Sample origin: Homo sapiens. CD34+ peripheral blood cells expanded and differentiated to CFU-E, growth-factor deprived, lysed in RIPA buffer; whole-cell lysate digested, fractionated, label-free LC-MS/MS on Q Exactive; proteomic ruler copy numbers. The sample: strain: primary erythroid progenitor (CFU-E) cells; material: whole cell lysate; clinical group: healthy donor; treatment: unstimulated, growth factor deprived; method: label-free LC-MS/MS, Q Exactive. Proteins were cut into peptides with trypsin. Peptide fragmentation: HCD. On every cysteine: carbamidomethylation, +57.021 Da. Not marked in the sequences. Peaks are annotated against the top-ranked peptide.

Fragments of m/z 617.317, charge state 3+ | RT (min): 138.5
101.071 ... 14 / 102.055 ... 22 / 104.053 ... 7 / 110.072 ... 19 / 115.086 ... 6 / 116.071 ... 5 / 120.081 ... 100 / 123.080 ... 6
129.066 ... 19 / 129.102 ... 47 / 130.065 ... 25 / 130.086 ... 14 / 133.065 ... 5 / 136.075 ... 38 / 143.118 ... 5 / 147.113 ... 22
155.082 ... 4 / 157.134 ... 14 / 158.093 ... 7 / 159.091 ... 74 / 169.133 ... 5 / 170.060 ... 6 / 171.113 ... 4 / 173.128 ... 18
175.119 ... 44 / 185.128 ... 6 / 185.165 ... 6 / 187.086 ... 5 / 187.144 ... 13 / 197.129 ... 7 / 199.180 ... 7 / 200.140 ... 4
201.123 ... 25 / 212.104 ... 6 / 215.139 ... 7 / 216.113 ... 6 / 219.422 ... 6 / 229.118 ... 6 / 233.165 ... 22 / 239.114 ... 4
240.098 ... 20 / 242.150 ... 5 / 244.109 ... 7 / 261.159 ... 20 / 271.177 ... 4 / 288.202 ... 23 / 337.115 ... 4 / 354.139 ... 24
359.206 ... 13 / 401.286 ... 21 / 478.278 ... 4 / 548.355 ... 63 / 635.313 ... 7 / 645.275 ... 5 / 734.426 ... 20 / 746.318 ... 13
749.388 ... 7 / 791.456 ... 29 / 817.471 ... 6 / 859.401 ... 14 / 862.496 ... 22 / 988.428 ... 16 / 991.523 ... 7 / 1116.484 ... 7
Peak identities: y1 +R 175.119, y2 +L 288.202, y3 +L 401.286, y4 +F 548.355, y5 +W 734.426, y6 +G 791.456, y7 +A 862.496, y8 +E 991.523, b2 +[Gln->pyro-Glu]-QQ 240.098, b3 +N 354.139, b6 +PGH 645.275, b7 +T 746.318, b8 +L 859.401, y1-NH3 158.093, y2-NH3 271.177, y5-NH3++ 359.206, b3-NH3 337.115, a2 212.104, int. AG 129.066, int. PG 155.082, int. TL-CO 187.144, int. TL-H2O 197.129, int. TL 215.139, int. GW-CO 216.113, int. FL-CO 233.165, int. HT 239.114, int. GW 244.109, int. FL 261.159, int. PGHTLE 635.313, imm. Q 101.071, imm. E 102.055, imm. H 110.072, imm. F 120.081, imm. W 159.091
Peptide matches:
1. [Gln->pyro-Glu]-QQNPGHTLEAGWFLLR: 99%
Modified residues: cyclisation to pyroglutamate on the N-terminus; Monoisotopic mass: 1848.9271 Da; From protein: N-acylglucosamine 2-epimerase (RENBP, P51606); Location: 253-268; Residues the ladder does not order: Q1-Q2, P4-H6